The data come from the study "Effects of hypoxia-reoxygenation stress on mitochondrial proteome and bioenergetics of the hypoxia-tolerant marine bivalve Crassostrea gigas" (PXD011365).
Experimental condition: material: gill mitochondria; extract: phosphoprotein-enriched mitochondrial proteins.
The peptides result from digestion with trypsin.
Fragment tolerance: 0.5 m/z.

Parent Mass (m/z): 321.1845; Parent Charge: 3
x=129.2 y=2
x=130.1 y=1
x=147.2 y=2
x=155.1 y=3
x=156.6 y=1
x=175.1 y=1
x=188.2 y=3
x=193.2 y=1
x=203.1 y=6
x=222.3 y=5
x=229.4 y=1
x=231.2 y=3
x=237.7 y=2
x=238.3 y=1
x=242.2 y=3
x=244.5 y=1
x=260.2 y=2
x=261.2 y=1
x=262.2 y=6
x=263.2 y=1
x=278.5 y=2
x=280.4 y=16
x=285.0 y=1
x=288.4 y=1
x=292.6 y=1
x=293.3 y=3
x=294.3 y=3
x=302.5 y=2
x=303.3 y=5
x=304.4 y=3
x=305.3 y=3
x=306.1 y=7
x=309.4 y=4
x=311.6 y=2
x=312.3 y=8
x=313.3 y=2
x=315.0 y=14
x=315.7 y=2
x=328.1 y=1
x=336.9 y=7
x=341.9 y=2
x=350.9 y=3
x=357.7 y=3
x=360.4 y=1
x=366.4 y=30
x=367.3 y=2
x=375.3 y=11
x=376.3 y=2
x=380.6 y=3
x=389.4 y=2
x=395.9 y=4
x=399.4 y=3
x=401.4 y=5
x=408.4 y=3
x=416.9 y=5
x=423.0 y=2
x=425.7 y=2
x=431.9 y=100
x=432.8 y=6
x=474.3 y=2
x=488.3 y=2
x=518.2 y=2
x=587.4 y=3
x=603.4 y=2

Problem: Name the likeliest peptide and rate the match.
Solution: VMKDILDK (very strong)

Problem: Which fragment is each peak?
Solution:
147.2 → y1
203.1 → a2
231.2 → b2
262.2 → y2
366.4 → y6 2+
375.3 → y3
376.3 → y3 isotope
431.9 → y7 2+
474.3 → b4
488.3 → y4
587.4 → b5

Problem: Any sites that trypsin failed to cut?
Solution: Cleavage was missed after K3, for a total of 1.

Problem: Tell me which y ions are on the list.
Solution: y1, y2, y3, y4, y6 and y7.

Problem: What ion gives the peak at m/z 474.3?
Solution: What appears at m/z 474.3 is b4, namely the first 4 residues (VMKD), charge 1+.

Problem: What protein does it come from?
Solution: Histidine kinase/HSP90-like ATPase domain-containing protein (A0A8W8HTP1), residues 586 to 593 (not unique: other genes encoding it, 8).